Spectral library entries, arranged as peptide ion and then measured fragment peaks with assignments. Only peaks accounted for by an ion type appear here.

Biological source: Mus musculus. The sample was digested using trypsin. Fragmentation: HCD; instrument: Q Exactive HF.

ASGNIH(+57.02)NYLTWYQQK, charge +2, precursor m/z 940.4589
<peaks>
130.087 : 1902 <y1-NH3+>
136.076 : 5524 <imm. Y>
147.113 : 3695 <y1+>
159.077 : 1174 <b2+>
159.091 : 5665 <imm. W>
257.127 : 1272 <internal QQ>
257.162 : 4843 <y2-H2O+>
258.144 : 7397 <y2-NH3+>
275.171 : 5411 <y2+>
288.136 : 1608 <internal TW>
292.131 : 2669 <internal YQ>
330.140 : 4037 <b4+>
385.221 : 4762 <y3-H2O+>
386.202 : 6398 <y3-NH3+>
403.228 : 3991 <y3+>
420.189 : 1019 <internal YQQ>
422.212 : 855 <internal NIH(+57.02)>
443.227 : 1617 <b5+>
478.209 : 916 <internal WYQ>
566.293 : 8791 <y4+>
609.315 : 3161 <a6+>
620.282 : 994 <b6-NH3+>
637.306 : 5923 <b6+>
648.811 : 1749 <b11-H2O++>
719.348 : 6720 <y10++>
735.352 : 847 <y5-NH3+>
751.352 : 5556 <b7+>
752.368 : 5056 <y5+>
775.892 : 973 <y11++>
832.917 : 1430 <y12++>
853.417 : 4617 <y6+>
861.424 : 1534 <y13++>
886.418 : 1172 <a8+>
914.413 : 6430 <b8+>
931.447 : 2079 <p-H2O++>
931.947 : 10000 <p-NH3++>
966.505 : 2714 <y7+>
1010.474 : 1266 <b9-NH3+>
1011.477 : 1307 <b9-NH3+ isotope>
1027.499 : 6301 <b9+>
1110.535 : 3926 <b10-H2O+>
1128.541 : 5902 <b10+>
1226.581 : 1162 <y9-NH3+>
1243.607 : 5766 <y9+>
1296.595 : 3153 <b11-H2O+>
1297.618 : 2786 <b11-NH3+>
1314.640 : 4174 <b11+>
1437.696 : 4831 <y10+>
1449.694 : 1156 <a12+>
1460.654 : 867 <b12-NH3+>
1477.692 : 4839 <b12+>
1605.748 : 2019 <b13+>
1606.751 : 2550 <b13+ isotope>
</peaks>
Probability: 90%